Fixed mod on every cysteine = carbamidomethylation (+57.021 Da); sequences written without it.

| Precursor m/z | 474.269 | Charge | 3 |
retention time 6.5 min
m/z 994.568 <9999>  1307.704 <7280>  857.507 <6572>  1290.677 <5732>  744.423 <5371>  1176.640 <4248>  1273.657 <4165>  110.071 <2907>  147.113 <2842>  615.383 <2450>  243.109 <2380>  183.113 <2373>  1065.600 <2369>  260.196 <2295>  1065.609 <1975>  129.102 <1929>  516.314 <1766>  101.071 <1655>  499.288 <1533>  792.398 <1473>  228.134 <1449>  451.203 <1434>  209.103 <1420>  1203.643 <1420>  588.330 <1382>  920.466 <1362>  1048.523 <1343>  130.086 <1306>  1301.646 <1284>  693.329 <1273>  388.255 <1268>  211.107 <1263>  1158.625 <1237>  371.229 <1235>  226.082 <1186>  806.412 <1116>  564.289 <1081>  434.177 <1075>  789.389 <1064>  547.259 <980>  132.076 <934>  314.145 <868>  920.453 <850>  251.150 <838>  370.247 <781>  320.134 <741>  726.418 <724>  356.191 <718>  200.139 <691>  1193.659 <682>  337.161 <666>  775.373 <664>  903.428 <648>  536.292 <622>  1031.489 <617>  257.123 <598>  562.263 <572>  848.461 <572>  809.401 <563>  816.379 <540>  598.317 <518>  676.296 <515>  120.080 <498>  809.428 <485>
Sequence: LNQAHLEVQQLK, weak, 50%; LNQAHIEVQQLK, weak, 50%
The I/L forms fit the peaks equally well.
Fragment annotation, assuming the first: [(994.568, "y_8"), (1307.704, "y_11"), (857.507, "y_7"), (1290.677, "y_11-NH3"), (744.423, "y_6"), (1176.640, "y_10-NH3"), (110.071, "imm(H)"), (147.113, "y_1"), (615.383, "y_5"), (243.109, "internal-NQ"), (260.196, "y_2"), (1065.609, "y_9"), (129.102, "y_1-H2O"), (516.314, "y_4"), (101.071, "imm(Q)"), (499.288, "y_4-NH3"), (228.134, "b_2"), (451.203, "internal-NQAH"), (209.103, "internal-AH"), (588.330, "y_10-H2O(2+)"), (130.086, "y_1-NH3"), (388.255, "y_3"), (211.107, "b_2-NH3"), (371.229, "y_3-NH3"), (806.412, "b_7"), (564.289, "b_5"), (789.389, "b_7-NH3"), (547.259, "b_5-NH3"), (314.145, "internal-NQA"), (251.150, "internal-HL"), (370.247, "y_3-H2O"), (726.418, "y_6-H2O"), (356.191, "b_3"), (200.139, "a_2"), (1193.659, "y_10"), (337.161, "internal-QAH"), (536.292, "a_5"), (257.123, "internal-QQ")]

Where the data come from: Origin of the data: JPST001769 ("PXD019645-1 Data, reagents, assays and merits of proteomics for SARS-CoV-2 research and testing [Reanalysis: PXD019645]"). The protein sample was treated with trypsin for digestion. Measured on Orbitrap Fusion Lumos.